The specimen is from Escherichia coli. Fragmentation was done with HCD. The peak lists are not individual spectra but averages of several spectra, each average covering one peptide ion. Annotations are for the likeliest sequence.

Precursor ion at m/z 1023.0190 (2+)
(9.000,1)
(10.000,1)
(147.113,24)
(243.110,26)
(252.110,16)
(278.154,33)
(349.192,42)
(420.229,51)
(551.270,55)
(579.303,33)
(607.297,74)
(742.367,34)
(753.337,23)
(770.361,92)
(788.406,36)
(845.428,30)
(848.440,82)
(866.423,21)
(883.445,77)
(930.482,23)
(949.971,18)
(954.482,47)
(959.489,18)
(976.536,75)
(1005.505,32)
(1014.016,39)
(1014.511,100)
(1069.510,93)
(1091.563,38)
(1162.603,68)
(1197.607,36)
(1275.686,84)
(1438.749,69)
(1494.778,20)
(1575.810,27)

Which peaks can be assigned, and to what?
147.113 y1
278.154 y2
349.192 y3
420.229 y4
551.270 y5
848.440 y8
976.536 y9
1091.563 y10
1162.603 y11
1275.686 y12
1438.749 y13
1575.810 y14
788.406 y14^2
845.428 y15^2
930.482 y17^2
243.110 b3
607.297 b6
770.361 b7
883.445 b8
954.482 b9
1069.510 b10
1197.607 b11
1494.778 b14
949.971 b18^2
753.337 b7-NH3
866.423 b8-NH3
579.303 a6
742.367 a7
1014.016 p-H2O^2
1014.511 p-NH3^2
252.110 int. NH

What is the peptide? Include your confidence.
1) ANGLNHYLADKPTVMAAMK 99%

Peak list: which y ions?
y1, y2, y3, y4, y5, y8, y9, y10, y11, y12, y13, y14, y15 and y17.

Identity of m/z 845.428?
The identity of the m/z 845.428 peak is y15^2: the last 15 residues (NHYLADKPTVMAAMK), charge 2+.